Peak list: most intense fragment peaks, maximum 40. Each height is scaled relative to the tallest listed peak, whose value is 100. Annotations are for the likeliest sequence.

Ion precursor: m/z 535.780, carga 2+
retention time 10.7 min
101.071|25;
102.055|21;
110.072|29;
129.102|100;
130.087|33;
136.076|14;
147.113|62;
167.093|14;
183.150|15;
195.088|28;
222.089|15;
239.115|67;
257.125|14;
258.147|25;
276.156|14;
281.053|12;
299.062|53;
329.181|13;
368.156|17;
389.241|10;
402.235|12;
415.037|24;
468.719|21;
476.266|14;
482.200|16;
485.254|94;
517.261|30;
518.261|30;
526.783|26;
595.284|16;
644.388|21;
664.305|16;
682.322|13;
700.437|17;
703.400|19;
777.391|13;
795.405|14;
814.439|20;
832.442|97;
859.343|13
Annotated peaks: y1 +K (147.113); y2 +E (276.156); y3 +L (389.241); y6 +NLS (703.400); y7 +E (832.442); y8 2+ +H (485.254); b2 +TH (239.115); b3 +E (368.156); b4 +N (482.200); b5 +L (595.284); b6 +S (682.322); b7 +L (795.405); y1-H2O (129.102); y1-NH3 (130.087); y2-H2O (258.147); y7-H2O (814.439); b6-H2O (664.305); b7-H2O (777.391); immonium E (102.055); immonium H (110.072)
Best hit: THENLSLEK
Assignment confidence: 0.99
Theoretical neutral mass: 1069.5404 Da
Cleavages seen: 8 of 8
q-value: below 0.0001
Protein: Hydrogen uptake protein:Hydrogenase maturation protease HycI (MMP1185, Q6LY08)
Position in protein: 48-56
Organism: Methanococcus maripaludis
Measured neutral mass: 1069.545 Da

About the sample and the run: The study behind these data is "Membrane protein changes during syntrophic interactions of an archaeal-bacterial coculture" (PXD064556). Species in the dataset: Nitratidesulfovibrio vulgaris str. Hildenborough and Methanococcus maripaludis S2. Conditions of this sample: treatment: monoculture; material: whole cells; medium: CCMA medium, anaerobic, 37 °C; time: stationary phase. Digestion enzyme: trypsin. Instrument used: Orbitrap Exploris 480. Fragmentation used: HCD.